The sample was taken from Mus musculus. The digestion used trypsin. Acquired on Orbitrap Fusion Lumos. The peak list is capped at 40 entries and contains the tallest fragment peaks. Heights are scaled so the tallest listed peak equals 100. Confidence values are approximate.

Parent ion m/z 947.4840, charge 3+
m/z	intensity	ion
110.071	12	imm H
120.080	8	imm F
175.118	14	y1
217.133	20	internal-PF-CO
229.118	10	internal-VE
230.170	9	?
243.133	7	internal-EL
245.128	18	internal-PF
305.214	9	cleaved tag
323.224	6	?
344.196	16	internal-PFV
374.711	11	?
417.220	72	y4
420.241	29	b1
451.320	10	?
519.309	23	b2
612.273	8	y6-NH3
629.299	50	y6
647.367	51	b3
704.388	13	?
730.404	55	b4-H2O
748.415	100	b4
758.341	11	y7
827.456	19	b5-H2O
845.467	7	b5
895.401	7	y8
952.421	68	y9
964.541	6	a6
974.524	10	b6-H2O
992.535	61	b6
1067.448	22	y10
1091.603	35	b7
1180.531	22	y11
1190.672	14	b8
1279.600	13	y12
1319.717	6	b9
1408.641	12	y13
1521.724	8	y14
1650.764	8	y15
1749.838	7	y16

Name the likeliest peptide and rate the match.
(+304.21)-DVQTPFVVELEVLDGHEPDGGQR
Confidence: almost certain

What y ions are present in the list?
y1, y4, y6, y7, y8, y9, y10, y11, y12, y13, y14, y15 and y16.

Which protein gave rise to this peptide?
Acyl-coenzyme A thioesterase 1 (Acot1, O55137), residues 97 to 119 (shared; other genes: 1).

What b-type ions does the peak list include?
b1, b2, b3, b4, b5, b6, b7, b8 and b9.

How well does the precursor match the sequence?
Compared with the calculated m/z (947.4844), the error amounts to -0.4 ppm.